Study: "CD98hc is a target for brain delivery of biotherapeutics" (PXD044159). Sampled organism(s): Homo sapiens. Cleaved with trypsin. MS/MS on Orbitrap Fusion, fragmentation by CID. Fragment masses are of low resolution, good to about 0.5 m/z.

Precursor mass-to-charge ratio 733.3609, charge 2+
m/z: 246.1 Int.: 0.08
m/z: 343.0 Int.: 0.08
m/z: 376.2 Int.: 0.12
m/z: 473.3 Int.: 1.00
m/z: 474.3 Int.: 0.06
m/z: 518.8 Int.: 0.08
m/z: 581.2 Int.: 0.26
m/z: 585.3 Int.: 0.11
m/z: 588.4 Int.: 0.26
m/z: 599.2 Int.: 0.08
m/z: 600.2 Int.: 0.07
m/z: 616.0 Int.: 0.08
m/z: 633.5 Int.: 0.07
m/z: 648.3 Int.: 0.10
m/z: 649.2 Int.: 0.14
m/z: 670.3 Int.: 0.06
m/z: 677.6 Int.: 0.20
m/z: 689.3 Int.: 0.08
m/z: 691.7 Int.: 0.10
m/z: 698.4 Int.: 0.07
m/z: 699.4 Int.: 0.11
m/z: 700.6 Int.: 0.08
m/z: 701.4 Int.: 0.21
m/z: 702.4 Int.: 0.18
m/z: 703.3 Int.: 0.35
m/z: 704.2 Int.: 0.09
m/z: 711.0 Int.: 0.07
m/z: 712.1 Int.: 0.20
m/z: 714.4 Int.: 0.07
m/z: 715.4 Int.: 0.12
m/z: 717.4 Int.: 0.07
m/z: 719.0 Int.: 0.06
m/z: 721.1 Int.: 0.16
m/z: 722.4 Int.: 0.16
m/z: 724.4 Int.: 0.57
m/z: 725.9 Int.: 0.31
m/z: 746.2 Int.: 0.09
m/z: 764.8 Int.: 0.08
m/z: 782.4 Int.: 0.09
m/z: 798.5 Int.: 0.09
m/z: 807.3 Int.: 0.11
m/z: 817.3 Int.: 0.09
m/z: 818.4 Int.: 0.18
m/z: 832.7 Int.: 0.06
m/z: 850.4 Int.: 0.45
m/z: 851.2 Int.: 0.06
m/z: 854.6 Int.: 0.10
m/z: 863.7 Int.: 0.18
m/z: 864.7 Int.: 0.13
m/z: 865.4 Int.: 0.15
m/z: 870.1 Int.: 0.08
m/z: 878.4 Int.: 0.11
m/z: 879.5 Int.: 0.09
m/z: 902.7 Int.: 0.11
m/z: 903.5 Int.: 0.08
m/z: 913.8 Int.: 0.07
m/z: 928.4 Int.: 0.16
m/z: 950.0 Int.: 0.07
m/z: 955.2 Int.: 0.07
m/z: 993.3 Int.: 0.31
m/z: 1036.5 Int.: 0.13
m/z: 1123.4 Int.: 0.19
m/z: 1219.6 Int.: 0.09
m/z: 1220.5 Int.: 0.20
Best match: QDVSWFDDPK[TMT6plex] (confidence 0.99)
PTMs: a TMT 6/10/11-plex tag on K10; Theoretical neutral mass: 1464.7088 Da; Mass error: -1.1 ppm; Matched intensity: 42%; Backbone bonds with an ion: 7 of 9; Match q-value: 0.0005; From protein: ATP-dependent translocase ABCB1 (ABCB1, P08183); Species: Homo sapiens; Measured neutral mass: 1464.707 Da; Residues whose order the peaks leave open: Q1-V3
Peak annotations: 343.0 (b3) | 376.2 (y1) | 473.3 (y2) | 474.3 (y2 iso1) | 518.8 (y6^2) | 588.4 (y3) | 599.2 (b5-NH3) | 703.3 (y4) | 704.2 (y4 iso1) | 724.4 (precursor-H2O^2) | 746.2 (b6-NH3) | 850.4 (y5) | 851.2 (y5 iso1) | 878.4 (b7) | 993.3 (b8) | 1036.5 (y6) | 1123.4 (y7)